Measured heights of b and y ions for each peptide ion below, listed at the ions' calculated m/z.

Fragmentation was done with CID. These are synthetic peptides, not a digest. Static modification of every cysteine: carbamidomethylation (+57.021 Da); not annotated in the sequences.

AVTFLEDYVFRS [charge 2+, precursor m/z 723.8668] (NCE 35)
262.151;2 <y2>
409.219;8 <y3>
508.288;4 <y4>
514.756;2 <y8 2+>
532.313;4 <b5>
588.290;1 <y9 2+>
638.814;4 <y10 2+>
661.356;3 <b6>
671.351;100 <y5>
776.383;2 <b7>
786.378;5 <y6>
915.421;9 <y7>
939.446;4 <b8>
1028.505;5 <y8>
1038.514;8 <b9>
1175.573;2 <y9>
1185.583;4 <b10>
1276.621;2 <y10>

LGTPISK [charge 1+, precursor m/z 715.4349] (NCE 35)
234.145;12 <y2>
272.160;2 <b3>
347.229;3 <y3>
369.213;6 <b4>
444.282;100 <y4>
482.297;14 <b5>
545.329;13 <y5>
569.329;17 <b6>
602.351;8 <y6>

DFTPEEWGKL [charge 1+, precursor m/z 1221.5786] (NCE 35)
503.298;24 <y4>
590.246;1 <b5>
632.340;15 <y5>
719.288;12 <b6>
761.383;2 <y6>
858.436;100 <y7>
905.368;31 <b7>
959.483;25 <y8>
962.389;20 <b8>
1090.484;36 <b9>
1106.552;74 <y9>

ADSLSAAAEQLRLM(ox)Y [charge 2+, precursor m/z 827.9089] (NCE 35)
329.117;14 <y2>
442.201;23 <y3>
474.219;2 <b5>
484.747;1 <y7 2+>
545.257;5 <b6>
598.302;83 <y4>
607.312;6 <b12 2+>
616.294;10 <b7>
634.819;1 <y11 2+>
663.854;13 <b13 2+>
687.331;10 <b8>
691.361;4 <y12 2+>
711.386;33 <y5>
734.877;3 <y13 2+>
737.372;100 <b14 2+>
792.390;1 <y14 2+>
816.373;5 <b9>
839.444;21 <y6>
944.432;16 <b10>
968.487;33 <y7>
1039.524;48 <y8>
1057.516;40 <b11>
1110.561;22 <y9>
1181.598;11 <y10>
1213.617;62 <b12>
1268.630;10 <y11>
1326.701;42 <b13>

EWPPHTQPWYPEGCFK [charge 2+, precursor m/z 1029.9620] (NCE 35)
511.233;4 <y4>
737.329;12 <y6>
775.348;5 <y12 2+>
872.401;100 <y14 2+>
876.400;4 <b7>
883.375;1 <b14 2+>
900.392;4 <y7>
956.909;4 <b15 2+>
965.441;17 <y15 2+>
1183.524;15 <y9>
1311.583;1 <y10>
1322.595;4 <b10>
1412.630;2 <y11>
1646.742;2 <y13>